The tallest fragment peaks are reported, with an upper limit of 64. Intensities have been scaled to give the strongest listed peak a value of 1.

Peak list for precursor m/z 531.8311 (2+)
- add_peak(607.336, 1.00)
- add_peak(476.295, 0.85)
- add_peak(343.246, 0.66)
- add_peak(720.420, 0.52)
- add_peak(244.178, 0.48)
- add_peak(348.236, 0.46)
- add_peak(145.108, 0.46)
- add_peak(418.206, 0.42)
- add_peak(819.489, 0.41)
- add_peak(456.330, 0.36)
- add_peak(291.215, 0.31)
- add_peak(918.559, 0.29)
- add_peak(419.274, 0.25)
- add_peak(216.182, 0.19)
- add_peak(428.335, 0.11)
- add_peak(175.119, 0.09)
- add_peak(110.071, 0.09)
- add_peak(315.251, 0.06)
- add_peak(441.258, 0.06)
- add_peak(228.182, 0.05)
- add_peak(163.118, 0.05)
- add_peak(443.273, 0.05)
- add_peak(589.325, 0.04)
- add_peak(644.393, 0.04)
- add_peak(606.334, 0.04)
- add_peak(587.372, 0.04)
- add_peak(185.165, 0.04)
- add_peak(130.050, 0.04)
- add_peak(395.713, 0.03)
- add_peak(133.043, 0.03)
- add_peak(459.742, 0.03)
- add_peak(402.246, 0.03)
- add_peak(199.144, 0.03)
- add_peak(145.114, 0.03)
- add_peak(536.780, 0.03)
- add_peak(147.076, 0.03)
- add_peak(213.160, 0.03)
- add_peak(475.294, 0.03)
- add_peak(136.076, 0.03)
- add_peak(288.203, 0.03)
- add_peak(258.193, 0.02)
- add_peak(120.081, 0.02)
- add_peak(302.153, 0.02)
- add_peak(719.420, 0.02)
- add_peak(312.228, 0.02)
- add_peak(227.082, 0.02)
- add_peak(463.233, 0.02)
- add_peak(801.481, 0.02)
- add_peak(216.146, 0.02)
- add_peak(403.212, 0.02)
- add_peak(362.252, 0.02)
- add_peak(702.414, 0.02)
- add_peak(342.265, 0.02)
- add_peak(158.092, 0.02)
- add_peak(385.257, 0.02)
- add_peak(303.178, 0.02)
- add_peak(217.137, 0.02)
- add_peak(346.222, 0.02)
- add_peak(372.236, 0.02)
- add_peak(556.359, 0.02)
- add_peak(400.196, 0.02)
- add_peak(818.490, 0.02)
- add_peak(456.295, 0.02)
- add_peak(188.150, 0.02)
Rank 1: [+144.1021]-VVIMGAGK[+144.1021]
Confidence in the match: firm, 99%
Mods: an iTRAQ 4-plex tag on the N-terminus and an iTRAQ 4-plex tag on K8
Chemical formula: C42[13C]6H87N11[15N]2O11S
Calculated mass: 1061.6511 Da
Precursor mass error: -3.2 ppm
Matched intensity: 76%
Cleavages seen: 7 of 7
Source protein: Neutral alpha-glucosidase AB (Ganab, Q8BHN3)
Position in protein: 892-899
Measured neutral mass: 1061.648 Da
Peaks accounted for: 145.108 is intact tag; 185.165 is internal VI-CO; 213.160 is internal VI; 216.182 is a1; 244.178 is b1; 291.215 is y1; 302.153 is internal IMG; 315.251 is a2; 343.246 is b2; 348.236 is y2; 402.246 is y3-NH3; 419.274 is y3; 428.335 is a3; 456.330 is b3; 476.295 is y4; 587.372 is b4; 607.336 is y5; 644.393 is b5; 720.420 is y6; 819.489 is y7

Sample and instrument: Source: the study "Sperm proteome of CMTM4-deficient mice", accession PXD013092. The sample was sourced from Mus musculus. Proteins were proteolysed with trypsin. The spectra were recorded on Q Exactive.